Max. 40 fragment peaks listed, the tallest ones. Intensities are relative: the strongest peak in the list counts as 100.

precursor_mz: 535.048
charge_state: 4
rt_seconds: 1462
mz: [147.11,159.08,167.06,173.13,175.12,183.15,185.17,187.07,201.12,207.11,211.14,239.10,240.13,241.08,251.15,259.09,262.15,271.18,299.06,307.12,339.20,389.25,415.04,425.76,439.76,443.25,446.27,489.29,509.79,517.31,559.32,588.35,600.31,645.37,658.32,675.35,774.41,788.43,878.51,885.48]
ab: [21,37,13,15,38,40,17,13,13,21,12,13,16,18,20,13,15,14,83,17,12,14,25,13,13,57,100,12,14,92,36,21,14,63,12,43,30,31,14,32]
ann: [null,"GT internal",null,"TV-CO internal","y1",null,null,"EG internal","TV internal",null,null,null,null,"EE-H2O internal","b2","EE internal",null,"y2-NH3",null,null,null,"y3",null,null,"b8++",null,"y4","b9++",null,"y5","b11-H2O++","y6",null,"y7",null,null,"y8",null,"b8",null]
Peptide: HLKEGTVLVGTVEEGAAGTLR
How sure: 0.99
Could also be: n/a
Explained intensity: 53% | Bond coverage: 10 of 20 | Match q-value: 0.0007 | Protein match: DUF481 domain-containing protein (NITMOv2_0200, A0A0K2G6T4) | Protein positions: 80-100 | Taxon: Nitrospira moscoviensis | Neutral mass: 2136.163 Da

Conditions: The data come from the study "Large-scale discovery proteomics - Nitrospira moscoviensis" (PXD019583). The sample comes from Nitrospira moscoviensis. Experimental condition: strain: M-1; genome: NZ_CP011801.1; material: cells; medium: NOB mineral salts medium with nitrite; setting: membrane bioreactor, steady state; extract: membrane protein fraction (DDM solubilised). Proteolysis: trypsin. MS/MS acquired on Q Exactive.